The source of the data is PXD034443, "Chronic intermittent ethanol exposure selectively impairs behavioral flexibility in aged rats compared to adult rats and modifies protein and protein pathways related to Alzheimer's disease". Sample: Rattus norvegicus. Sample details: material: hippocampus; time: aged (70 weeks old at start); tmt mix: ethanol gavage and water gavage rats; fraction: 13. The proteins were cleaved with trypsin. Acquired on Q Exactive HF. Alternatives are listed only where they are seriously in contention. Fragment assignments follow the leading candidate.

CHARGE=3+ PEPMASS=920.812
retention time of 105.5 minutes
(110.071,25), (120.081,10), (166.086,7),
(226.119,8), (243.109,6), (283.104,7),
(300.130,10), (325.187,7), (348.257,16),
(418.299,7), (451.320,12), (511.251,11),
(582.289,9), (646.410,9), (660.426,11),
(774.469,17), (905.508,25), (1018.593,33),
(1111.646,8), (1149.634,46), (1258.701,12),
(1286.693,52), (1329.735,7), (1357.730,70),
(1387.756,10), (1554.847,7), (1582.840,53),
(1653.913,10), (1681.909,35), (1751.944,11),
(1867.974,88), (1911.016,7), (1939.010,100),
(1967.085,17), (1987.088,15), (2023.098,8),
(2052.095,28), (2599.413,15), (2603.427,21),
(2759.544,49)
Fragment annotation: imm. H (110.071), imm. F (120.081), y1 (166.086), internal PQ (226.119), internal NQ (243.109), internal GNQ (300.130), internal PQV (325.187), b1 (418.299), internal PQVAD (511.251), internal PQVADA (582.289), b3 (660.426), b5 (905.508), b6 (1018.593), b7 (1149.634), a8 (1258.701), b8 (1286.693), a9 (1329.735), b9 (1357.730), a11 (1554.847), b11 (1582.840), a12 (1653.913), b12 (1681.909), b14 (1867.974), a15 (1911.016), b15 (1939.010), b16 (2052.095)
Candidate: [+304.2071]-LLEMNLMHAPQVADAILGNQMF
Confidence: 0.95
Matched intensity: 76%; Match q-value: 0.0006; Observed mass: 2759.414 Da; Termini: one end was not made by the enzyme; Residues the ladder does not order: L2-E3, M4-N5, P10-Q11, A13-D14, L17-M21